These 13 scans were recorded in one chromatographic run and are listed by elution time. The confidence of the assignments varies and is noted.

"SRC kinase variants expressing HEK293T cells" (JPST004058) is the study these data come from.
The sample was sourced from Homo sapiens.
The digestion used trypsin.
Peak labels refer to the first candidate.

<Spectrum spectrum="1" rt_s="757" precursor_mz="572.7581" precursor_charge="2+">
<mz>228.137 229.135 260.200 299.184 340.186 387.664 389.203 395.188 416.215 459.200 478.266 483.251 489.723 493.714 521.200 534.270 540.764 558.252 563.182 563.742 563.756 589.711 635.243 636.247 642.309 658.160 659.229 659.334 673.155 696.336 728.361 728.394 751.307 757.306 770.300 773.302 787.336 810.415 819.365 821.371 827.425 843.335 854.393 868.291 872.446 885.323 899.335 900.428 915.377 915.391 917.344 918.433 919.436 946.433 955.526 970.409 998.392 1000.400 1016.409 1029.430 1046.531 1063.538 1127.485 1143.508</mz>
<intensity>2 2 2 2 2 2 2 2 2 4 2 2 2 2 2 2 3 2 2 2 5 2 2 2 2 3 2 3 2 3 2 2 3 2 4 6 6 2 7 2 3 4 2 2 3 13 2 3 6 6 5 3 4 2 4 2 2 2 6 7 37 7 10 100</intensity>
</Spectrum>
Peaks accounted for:
* 260.200 = y2
* 757.306 = y6
* 917.344 = y7
* 1016.409 = y8
* 770.300 = b6
* 885.323 = b7
* 998.392 = b8
* 659.334 = y6-H3PO4
* 819.365 = y7-H3PO4
* 899.335 = y7-H2O
* 918.433 = y8-H3PO4
* 787.336 = b7-H3PO4
* 868.291 = b7-NH3
* 900.428 = b8-H3PO4
* 970.409 = a8
* 563.756 = precursor-H2O^2+
Assignment: KVC[Carbamidomethyl]S[Phospho]TNDLK (likely, 70%) or KVC[Carbamidomethyl]ST[Phospho]NDLK (long shot, 25%)
Species: Homo sapiens

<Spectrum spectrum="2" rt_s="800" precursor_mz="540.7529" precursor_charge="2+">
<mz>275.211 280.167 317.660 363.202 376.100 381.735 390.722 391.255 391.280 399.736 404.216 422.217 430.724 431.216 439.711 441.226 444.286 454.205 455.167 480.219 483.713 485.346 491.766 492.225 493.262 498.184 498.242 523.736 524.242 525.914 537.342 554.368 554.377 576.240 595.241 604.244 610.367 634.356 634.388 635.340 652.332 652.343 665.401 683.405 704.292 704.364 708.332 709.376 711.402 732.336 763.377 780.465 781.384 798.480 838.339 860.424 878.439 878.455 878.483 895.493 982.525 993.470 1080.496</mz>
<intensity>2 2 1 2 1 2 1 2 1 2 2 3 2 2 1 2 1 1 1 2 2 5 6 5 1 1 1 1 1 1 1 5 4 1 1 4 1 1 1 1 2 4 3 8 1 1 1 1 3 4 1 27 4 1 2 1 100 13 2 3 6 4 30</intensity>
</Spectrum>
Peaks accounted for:
* 275.211 = y2
* 485.346 = y4
* 652.343 = y5
* 781.384 = y6
* 878.439 = y7
* 993.470 = y8
* 554.368 = y5-H3PO4
* 683.405 = y6-H3PO4
* 763.377 = y6-H2O
* 780.465 = y7-H3PO4
* 860.424 = y7-H2O
* 430.724 = y7-H2O^2+
* 431.216 = y7-NH3^2+
* 895.493 = y8-H3PO4
* 498.184 = b5-H3PO4
* 595.241 = b6-H3PO4
* 708.332 = b7-H3PO4
* 491.766 = precursor-H3PO4^2+
* 1080.496 = precursor
* 604.244 = internal PES[Phospho]PI
* 732.336 = internal PES[Phospho]PIK
Assignment: SDPES[Phospho]PIKK (near certain, 99%)
Mods: phosphorylation on S5
Species: Homo sapiens

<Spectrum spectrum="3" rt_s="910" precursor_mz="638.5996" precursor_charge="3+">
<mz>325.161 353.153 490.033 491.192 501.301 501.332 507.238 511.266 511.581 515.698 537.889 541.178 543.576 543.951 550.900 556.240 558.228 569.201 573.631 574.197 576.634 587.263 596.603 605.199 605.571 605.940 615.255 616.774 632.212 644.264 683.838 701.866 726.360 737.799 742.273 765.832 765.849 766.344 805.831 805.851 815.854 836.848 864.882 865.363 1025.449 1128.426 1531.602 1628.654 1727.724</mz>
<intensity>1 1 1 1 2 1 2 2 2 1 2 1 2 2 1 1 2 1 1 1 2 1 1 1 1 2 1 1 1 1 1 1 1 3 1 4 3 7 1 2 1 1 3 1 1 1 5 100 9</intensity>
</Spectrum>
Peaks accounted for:
* 501.301 = y4
* 737.799 = y13^2+
* 1531.602 = y14
* 1628.654 = y15
* 1727.724 = y16
* 616.774 = y11-H3PO4^2+
* 805.831 = y15-H2O^2+
* 605.940 = precursor-H3PO4^3+
Assignment: GEVPGGSAHY[Phospho]GGPS[Phospho]PEKK (likely, 80%) or GEVPGGS[Phospho]AHYGGPS[Phospho]PEKK (long shot, 5%)
Species: Homo sapiens

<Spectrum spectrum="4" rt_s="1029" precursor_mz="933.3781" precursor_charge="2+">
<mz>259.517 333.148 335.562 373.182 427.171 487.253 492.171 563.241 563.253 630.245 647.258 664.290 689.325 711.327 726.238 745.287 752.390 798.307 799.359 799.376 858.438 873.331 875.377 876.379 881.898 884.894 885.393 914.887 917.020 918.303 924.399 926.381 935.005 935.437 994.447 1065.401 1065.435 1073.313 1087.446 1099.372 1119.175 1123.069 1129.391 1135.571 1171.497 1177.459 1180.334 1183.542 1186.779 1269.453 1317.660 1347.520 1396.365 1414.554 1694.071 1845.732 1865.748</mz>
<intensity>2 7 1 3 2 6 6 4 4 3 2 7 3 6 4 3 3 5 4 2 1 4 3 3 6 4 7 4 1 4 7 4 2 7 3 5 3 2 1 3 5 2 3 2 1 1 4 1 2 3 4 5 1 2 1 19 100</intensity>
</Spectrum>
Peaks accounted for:
* 1087.446 = y9
* 798.307 = y13^2+
* 563.241 = b5
* 664.290 = b6
* 1347.520 = b12
* 1414.554 = y12-H2O
* 647.258 = b6-NH3
* 1865.748 = precursor
Assignment: VGNYETDTNSS[Phospho]VDQEK (long shot, 35%) or VGNYETDTNS[Phospho]SVDQEK (long shot, 35%) or VGNYETDT[Phospho]NSSVDQEK (long shot, 15%)
Species: Homo sapiens

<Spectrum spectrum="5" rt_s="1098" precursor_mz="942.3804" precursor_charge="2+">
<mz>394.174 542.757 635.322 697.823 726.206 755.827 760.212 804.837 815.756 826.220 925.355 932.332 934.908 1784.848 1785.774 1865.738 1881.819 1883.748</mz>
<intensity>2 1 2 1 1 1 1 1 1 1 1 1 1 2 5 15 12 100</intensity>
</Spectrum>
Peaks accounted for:
* 394.174 = y3
* 635.322 = y5
* 804.837 = y14-NH3^2+
* 1883.748 = precursor
Assignment: EEQSGHS[Phospho]GEEVQLC[Carbamidomethyl]SK (toss-up, 40%) or EEQS[Phospho]GHSGEEVQLC[Carbamidomethyl]SK (long shot, 20%)

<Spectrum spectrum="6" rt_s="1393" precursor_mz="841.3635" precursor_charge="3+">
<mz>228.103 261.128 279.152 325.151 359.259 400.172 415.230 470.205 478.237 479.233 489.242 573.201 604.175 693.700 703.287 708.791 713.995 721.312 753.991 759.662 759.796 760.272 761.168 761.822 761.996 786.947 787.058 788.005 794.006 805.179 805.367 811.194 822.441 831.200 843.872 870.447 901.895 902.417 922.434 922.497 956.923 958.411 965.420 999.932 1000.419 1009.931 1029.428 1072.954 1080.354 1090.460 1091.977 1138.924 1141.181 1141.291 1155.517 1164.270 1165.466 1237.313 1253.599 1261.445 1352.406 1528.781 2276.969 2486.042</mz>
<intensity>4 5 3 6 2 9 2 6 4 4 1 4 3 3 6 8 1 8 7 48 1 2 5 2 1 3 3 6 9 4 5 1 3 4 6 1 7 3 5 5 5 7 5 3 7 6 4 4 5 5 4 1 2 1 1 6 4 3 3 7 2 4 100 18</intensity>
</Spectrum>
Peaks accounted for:
* 822.441 = y7
* 843.872 = y15^2+
* 965.420 = y17^2+
* 1090.460 = y19^2+
* 2276.969 = y20
* 759.662 = y20^3+
* 721.312 = b7
* 999.932 = y18-H2O^2+
* 1000.419 = y18-NH3^2+
* 325.151 = b4-H2O
* 1165.466 = b22-H2O^2+
Assignment: GSTPYSQDSAY[Phospho]SSSTTSTSFKPR (long shot, 35%) or GSTPYSQDSAYSSSTTSTS[Phospho]FKPR (long shot, 10%) or GSTPYSQDSAYSSSTTS[Phospho]TSFKPR (long shot, 10%) or GSTPYSQDSAYSSS[Phospho]TTSTSFKPR (long shot, 5%)

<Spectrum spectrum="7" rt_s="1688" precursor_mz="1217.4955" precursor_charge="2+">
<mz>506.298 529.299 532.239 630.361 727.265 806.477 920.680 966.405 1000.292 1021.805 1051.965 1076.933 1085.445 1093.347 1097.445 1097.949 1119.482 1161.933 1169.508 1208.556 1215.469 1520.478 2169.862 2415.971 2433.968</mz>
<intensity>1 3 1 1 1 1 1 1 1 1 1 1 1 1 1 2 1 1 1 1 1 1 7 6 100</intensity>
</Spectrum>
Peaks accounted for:
* 529.299 = y5
* 2169.862 = y19
* 1085.445 = y19^2+
* 727.265 = b6
* 1076.933 = y19-NH3^2+
* 532.239 = b5-H3PO4
* 966.405 = b9-H3PO4
* 2433.968 = precursor
Assignment: YTPTS[Phospho]PSYSPSS[Phospho]PEYTPTSPK (long shot, 20%) or YTPTS[Phospho]PSYSPSSPEYT[Phospho]PTSPK (long shot, 20%) or YTPTS[Phospho]PSYSPS[Phospho]SPEYTPTSPK (long shot, 5%) or YTPTSPSYSPSS[Phospho]PEYT[Phospho]PTSPK (long shot, 5%)

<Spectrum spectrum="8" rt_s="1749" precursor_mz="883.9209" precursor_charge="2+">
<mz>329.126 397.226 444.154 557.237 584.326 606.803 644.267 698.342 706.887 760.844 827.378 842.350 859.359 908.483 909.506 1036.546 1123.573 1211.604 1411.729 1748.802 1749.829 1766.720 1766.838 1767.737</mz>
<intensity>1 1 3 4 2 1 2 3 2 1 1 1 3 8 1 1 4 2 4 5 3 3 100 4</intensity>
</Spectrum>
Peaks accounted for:
* 698.342 = y6
* 908.483 = y8
* 1036.546 = y9
* 1123.573 = y10
* 827.378 = y14^2+
* 444.154 = b3
* 557.237 = b4
* 644.267 = b5
* 859.359 = b7
* 329.126 = a2
* 1766.838 = precursor
Assignment: IY[Phospho]SLSSQPIDHEGIK (very likely, 95%)
Mods: phosphorylation on Y2
Species: Homo sapiens

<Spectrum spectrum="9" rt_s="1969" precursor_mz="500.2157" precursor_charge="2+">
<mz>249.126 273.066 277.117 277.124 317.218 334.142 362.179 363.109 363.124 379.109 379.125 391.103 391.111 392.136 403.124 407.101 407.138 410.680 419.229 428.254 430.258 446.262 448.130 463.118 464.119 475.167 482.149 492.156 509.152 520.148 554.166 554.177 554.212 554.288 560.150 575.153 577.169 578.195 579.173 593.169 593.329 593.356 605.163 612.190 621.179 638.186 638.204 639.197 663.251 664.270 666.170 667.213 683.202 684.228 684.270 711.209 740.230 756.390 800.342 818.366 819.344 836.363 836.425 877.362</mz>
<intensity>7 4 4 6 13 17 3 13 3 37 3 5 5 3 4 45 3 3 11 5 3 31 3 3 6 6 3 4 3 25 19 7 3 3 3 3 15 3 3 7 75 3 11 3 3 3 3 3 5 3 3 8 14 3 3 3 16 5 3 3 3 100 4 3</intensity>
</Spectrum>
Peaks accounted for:
* 317.218 = y3
* 446.262 = y4
* 593.329 = y5
* 756.390 = y6
* 407.101 = b2
* 554.166 = b3
* 683.202 = b4
* 740.230 = b5
* 428.254 = y4-H2O
* 379.109 = a2
* 277.117 = internal FE
* 334.142 = internal FEG
Assignment: Y[Phospho]YFEGIK (toss-up, 60%) or YY[Phospho]FEGIK (long shot, 35%)
Species: Homo sapiens

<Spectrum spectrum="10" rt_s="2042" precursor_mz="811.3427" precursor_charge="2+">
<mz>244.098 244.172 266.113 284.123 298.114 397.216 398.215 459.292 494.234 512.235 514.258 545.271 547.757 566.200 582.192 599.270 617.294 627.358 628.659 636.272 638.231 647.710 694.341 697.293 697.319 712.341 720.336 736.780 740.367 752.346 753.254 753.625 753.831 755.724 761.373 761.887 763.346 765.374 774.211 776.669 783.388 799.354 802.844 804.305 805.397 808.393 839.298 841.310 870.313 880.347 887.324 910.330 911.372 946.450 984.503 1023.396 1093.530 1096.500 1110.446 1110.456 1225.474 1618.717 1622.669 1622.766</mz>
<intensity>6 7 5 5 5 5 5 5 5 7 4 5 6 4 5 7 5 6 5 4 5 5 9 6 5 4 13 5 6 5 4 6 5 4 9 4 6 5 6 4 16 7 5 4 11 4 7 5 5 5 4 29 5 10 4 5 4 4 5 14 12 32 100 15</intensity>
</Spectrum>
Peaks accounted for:
* 839.298 = y5
* 910.330 = y6
* 1110.446 = y8
* 1225.474 = y9
* 753.831 = y12^2+
* 284.123 = b3
* 512.235 = b5
* 599.270 = b6
* 712.341 = b7
* 783.388 = b8
* 946.450 = b9
* 266.113 = b3-H2O
* 694.341 = b7-H2O
* 765.374 = b8-H2O
Assignment: DPALDSLAYEY[Phospho]ER (likely, 65%) or DPALDSLAY[Phospho]EYER (long shot, 35%)
Species: Homo sapiens

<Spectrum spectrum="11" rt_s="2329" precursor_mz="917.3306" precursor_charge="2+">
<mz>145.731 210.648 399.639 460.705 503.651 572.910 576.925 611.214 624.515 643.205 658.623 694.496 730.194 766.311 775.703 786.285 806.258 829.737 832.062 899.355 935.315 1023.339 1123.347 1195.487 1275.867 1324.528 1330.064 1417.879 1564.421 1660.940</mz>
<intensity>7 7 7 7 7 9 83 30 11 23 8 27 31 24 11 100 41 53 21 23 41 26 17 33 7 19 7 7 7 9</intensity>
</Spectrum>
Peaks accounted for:
* 806.258 = y5
* 935.315 = y6
* 1195.487 = y8
* 1324.528 = y9
* 786.285 = b6
* 899.355 = b7
Assignment: DFC[Carbamidomethyl]SEFLENC[Carbamidomethyl]Y[Phospho]NR (very likely, 90%)
Mods: carbamidomethylation on C3, carbamidomethylation on C10 and phosphorylation on Y11
Species: Homo sapiens

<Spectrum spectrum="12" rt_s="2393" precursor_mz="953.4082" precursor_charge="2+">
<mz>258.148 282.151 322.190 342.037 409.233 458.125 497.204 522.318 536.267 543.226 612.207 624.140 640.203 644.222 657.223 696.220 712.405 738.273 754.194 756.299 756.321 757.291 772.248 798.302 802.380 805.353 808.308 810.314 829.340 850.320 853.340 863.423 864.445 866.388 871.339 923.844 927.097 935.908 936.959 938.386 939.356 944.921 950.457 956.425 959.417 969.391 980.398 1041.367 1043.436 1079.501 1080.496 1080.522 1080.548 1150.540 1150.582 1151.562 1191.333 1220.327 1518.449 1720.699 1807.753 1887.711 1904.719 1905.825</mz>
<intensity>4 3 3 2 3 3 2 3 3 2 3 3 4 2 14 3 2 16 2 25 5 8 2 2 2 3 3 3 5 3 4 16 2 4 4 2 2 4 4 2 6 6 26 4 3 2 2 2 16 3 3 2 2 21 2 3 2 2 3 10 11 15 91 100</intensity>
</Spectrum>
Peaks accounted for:
* 322.190 = y2
* 863.423 = y7
* 950.457 = y8
* 1079.501 = y9
* 1150.540 = y10
* 657.223 = b5
* 756.299 = b6
* 640.203 = b5-NH3
* 810.314 = b7-NH3
* 939.356 = b8-NH3
* 1905.825 = precursor
* 1080.496 = y9 isotope
Assignment: ALY[Phospho]DNVAESPDELSFR (very likely, 90%)
Mods: phosphorylation on Y3
Species: Homo sapiens

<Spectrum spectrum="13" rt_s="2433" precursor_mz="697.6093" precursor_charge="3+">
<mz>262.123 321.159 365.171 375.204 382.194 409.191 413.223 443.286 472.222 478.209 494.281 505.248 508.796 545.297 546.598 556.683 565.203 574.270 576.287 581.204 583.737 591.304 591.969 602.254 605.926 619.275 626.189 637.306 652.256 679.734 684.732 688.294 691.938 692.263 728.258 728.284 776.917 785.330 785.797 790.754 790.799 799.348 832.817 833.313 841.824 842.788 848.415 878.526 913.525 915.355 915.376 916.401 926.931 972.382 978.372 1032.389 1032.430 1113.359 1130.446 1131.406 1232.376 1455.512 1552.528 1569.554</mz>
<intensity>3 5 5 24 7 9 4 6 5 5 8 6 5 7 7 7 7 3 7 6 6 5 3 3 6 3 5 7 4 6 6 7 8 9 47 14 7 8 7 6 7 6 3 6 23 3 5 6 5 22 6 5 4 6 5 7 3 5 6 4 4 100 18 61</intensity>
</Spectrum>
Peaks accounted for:
* 581.204 = y3
* 652.256 = y4
* 565.203 = y7^2+
* 679.734 = y9^2+
* 1455.512 = y10
* 728.258 = y10^2+
* 1569.554 = y11
* 841.824 = y12^2+
* 915.355 = y13^2+
* 972.382 = y14^2+
* 262.123 = b2
* 409.191 = b3
* 321.159 = y2-NH3
* 556.683 = y7-NH3^2+
* 1552.528 = y11-NH3
* 832.817 = y12-H2O^2+
* 833.313 = y12-NH3^2+
* 505.248 = b4-NH3
* 619.275 = b5-NH3
* 691.938 = precursor-NH3^3+
* 375.204 = internal NFL
Assignment: FNFLNPNDPY[Phospho]HAY[Phospho]YR (likely, 70%) or FNFLNPNDPY[Phospho]HAYY[Phospho]R (long shot, 30%)
Species: Homo sapiens